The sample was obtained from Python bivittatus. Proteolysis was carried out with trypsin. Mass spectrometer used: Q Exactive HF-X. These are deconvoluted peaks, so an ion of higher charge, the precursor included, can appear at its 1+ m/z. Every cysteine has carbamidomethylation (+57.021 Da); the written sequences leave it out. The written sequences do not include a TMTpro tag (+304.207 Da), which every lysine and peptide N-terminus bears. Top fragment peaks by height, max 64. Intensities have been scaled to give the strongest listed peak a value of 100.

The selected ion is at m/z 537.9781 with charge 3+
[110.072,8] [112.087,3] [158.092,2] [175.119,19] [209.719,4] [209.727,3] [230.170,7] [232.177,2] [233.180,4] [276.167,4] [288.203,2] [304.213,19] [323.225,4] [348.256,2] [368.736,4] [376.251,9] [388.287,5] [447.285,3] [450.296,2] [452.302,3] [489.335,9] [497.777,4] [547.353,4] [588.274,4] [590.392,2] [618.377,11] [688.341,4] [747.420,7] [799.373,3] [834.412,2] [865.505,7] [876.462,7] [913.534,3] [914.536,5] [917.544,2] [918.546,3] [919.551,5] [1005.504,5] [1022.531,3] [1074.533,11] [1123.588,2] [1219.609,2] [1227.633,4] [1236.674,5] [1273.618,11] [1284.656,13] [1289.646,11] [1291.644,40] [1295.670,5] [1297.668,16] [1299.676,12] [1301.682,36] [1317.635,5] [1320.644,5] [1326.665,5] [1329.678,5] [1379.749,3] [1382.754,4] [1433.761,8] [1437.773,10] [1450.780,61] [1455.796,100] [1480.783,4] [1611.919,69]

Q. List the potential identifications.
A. ALEEEEKR
Assignment confidence: 99%
Runners-up: -

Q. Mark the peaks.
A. precursor at 1611.92, y(1) at 175.12, y(2)²⁺ at 304.21, b(3) at 618.38, b(1) at 376.25, b(2) at 489.34, y(4) at 865.51, b(5) at 876.46, b(4) at 747.42, b(6) at 1005.50, y(7) at 1236.67, y(3)²⁺ at 368.74, y(5)²⁺ at 497.78, immonium R-NH3 at 112.09, y(6) at 1123.59, y(1)-NH3 at 158.09, a(1) at 348.26

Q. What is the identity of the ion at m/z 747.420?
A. The peak at m/z 747.420 is the ion b(4), which here means the first 4 residues (ALEE), charge 1+.